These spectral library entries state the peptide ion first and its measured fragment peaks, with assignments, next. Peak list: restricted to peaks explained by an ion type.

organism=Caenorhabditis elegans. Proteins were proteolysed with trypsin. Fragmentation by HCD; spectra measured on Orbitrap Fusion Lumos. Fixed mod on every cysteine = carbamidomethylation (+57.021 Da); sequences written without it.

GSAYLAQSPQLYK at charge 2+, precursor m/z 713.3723
129.103 9 (y1-H2O), 136.076 55 (imm(Y)),
147.113 20 (y1), 198.088 30 (b3-H2O),
216.099 9 (b3), 351.167 22 (a4),
379.160 11 (b4), 502.272 14 (internal-PQLY),
648.376 45 (y5), 735.407 42 (y6),
845.452 11 (y7-H2O), 846.437 15 (y7-NH3),
863.465 30 (y7), 934.505 100 (y8),
1047.589 54 (y9)
Confidence: high, 99%

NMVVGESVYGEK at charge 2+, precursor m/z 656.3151
129.102 5 (y1-H2O), 136.076 5 (imm(Y)),
147.113 6 (y1), 171.150 60 (internal-VV-CO),
199.145 24 (internal-VV), 218.097 41 (a2),
229.065 7 (b2-NH3), 246.092 54 (b2),
328.138 8 (b3-NH3), 333.180 13 (y3),
345.162 56 (b3), 373.174 5 (internal-VGES),
496.244 34 (y4), 595.316 6 (y5),
647.318 6 (parent-H2O(2+)), 682.346 14 (y6),
811.391 8 (y7), 868.409 63 (y8),
967.473 100 (y9), 1066.544 44 (y10)
Confidence: high, 99%

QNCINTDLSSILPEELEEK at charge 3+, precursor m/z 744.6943
147.113 4 (y1), 199.107 3 (internal-PE-CO),
201.123 8 (internal-LS), 217.082 3 (internal-TD),
227.103 3 (internal-PE), 243.110 3 (b2),
331.124 4 (internal-NTD), 356.145 10 (internal-PEE),
386.112 6 (b3-NH3), 387.188 4 (y3-H2O),
437.214 21 (y7(2+)), 469.232 10 (internal-LPEE),
493.757 7 (y8(2+)), 516.224 4 (b4),
518.285 9 (y4), 598.274 9 (internal-PEELE),
630.267 8 (b5), 647.320 6 (y5),
714.291 5 (b6-NH3), 776.371 4 (y6),
828.338 7 (b7-H2O), 829.314 5 (b7-NH3),
846.342 31 (b7), 873.421 100 (y7),
942.390 6 (b8-NH3), 986.505 33 (y8),
1099.593 8 (y9), 1115.474 11 (b10-H2O),
1186.615 7 (y10), 1273.635 10 (y11)
Confidence: high, 99%